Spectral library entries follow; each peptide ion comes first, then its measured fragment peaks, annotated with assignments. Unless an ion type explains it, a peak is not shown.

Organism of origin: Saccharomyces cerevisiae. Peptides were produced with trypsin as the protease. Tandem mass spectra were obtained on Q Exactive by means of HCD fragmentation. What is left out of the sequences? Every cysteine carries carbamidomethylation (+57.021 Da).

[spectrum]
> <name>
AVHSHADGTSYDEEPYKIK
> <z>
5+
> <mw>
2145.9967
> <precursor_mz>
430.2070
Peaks
(129.10,26) y1-H2O
(130.09,7) y1-NH3
(136.08,100) immonium Y
(143.12,20) a2
(147.11,10) y1
(171.11,5) b2
(217.08,28) DE-CO internal
(225.10,8) HS internal
(233.13,9) PY-CO internal
(245.08,26) DE internal
(260.20,8) y2
(261.12,9) PY internal
(292.16,10) YK internal
(308.17,7) b3
(324.71,10) y5^2
(359.67,9) b7^2
(380.22,9) y6-H2O^2
(388.18,7) b8^2
(388.29,7) y3
(389.22,12) PYK internal
(438.70,7) b9^2
(473.21,9) b10-H2O^2
(502.30,10) PYKI internal
(511.26,8) y8^2
(551.35,8) y4
(603.30,4) b6
(648.40,33) y5
(759.44,6) y6-H2O
(777.45,5) y6
Probability correct: 99%

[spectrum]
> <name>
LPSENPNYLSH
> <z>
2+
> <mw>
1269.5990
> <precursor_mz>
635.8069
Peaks
(136.08,27) immonium Y
(156.08,100) y1
(183.15,31) a2
(225.10,30) y2-H2O
(243.11,61) y2
(356.19,28) y3
(375.17,27) PNY internal
(428.18,30) PSEN internal
(519.26,24) y4
(579.26,28) y10^2
(730.35,74) y6
(1060.47,34) y9
Probability correct: 99%

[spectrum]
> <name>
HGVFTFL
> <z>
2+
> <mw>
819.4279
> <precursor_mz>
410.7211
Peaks
(120.08,100) immonium F
(132.10,27) y1
(167.09,3) a2
(195.09,30) b2
(262.63,4) b5-H2O^2
(266.16,5) a3
(276.14,16) b3-H2O
(279.17,8) y2
(294.15,24) b3
(413.23,5) a4
(441.22,14) b4
(514.28,5) a5
(524.26,36) b5-H2O
(542.27,13) b5
(661.34,4) a6
(671.33,6) b6-H2O
(689.34,4) b6
Probability correct: 95%